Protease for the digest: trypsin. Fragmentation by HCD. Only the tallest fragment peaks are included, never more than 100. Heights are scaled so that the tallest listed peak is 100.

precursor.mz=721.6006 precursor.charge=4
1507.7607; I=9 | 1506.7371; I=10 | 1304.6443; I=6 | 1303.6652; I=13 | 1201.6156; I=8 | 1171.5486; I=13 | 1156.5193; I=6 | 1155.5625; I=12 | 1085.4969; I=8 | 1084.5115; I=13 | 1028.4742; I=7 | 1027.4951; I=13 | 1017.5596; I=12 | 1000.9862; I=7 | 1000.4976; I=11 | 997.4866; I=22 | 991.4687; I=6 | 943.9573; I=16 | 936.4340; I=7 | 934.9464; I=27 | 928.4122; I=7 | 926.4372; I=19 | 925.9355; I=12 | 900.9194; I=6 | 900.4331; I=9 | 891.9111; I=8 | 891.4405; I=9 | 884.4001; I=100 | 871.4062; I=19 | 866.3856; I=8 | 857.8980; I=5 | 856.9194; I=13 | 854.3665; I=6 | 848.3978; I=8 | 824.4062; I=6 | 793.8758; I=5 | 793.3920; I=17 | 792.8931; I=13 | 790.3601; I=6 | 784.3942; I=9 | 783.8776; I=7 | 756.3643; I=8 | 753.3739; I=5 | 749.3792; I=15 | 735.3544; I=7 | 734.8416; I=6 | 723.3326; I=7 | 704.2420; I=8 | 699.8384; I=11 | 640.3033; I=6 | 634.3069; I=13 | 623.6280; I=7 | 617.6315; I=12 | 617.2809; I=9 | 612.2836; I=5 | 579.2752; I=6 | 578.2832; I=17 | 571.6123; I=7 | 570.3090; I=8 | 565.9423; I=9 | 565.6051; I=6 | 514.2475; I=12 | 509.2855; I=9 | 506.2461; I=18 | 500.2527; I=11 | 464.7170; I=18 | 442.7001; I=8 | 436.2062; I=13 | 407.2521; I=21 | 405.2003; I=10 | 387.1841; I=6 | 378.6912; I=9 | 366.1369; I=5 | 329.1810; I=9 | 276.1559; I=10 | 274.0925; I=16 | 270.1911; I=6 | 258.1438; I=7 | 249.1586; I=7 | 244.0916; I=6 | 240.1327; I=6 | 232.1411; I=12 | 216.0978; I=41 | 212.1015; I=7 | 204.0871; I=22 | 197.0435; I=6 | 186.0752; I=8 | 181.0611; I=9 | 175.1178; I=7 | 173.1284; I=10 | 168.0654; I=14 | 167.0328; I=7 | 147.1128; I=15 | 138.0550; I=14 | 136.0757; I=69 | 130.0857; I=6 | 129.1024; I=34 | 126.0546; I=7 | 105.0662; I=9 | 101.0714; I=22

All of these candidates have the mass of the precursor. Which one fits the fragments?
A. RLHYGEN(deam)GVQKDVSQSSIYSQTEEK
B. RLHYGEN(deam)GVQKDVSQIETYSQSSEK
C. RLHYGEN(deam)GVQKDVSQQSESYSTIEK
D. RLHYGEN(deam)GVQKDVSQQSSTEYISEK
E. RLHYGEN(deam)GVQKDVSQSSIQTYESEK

Option A: RLHYGEN(deam)GVQKDVSQSSIYSQTEEK.

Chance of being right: 99%
Fragment ions: y1 = 147.1128 | y2 = 276.1559 | y3 = 405.2003 | y4 = 506.2461 | y5 = 634.3069 | y7 = 884.4001 | y7++ = 442.7001 | y8 = 997.4866 | y9 = 1084.5115 | y10 = 1171.5486 | b2 = 270.1911 | b3 = 407.2521 | b4 = 570.3090 | b6 = 756.3643 | b6++ = 378.6912 | b7 = 871.4062 | b7++ = 436.2062 | b8 = 928.4122 | b8++ = 464.7170 | b9 = 1027.4951 | b9++ = 514.2475 | b10 = 1155.5625 | b10++ = 578.2832 | b12++ = 699.8384 | b13++ = 749.3792 | b14++ = 792.8931 | b15++ = 856.9194 | b15+++ = 571.6123 | b16++ = 900.4331 | b17++ = 943.9573 | b18++ = 1000.4976 | b21+++ = 793.3920 | y1-H2O = 129.1024 | y1-NH3 = 130.0857 | y2-H2O = 258.1438 | y3-H2O = 387.1841 | y5-NH3 = 617.2809 | y7-H2O = 866.3856 | y13-NH3++ = 734.8416 | b7-NH3 = 854.3665 | b14-H2O++ = 783.8776 | b14-NH3++ = 784.3942 | b15-NH3++ = 848.3978 | b16-H2O++ = 891.4405 | b16-NH3++ = 891.9111 | b17-H2O++ = 934.9464 | int SQ = 216.0978 | imm Q = 101.0714 | imm Y = 136.0757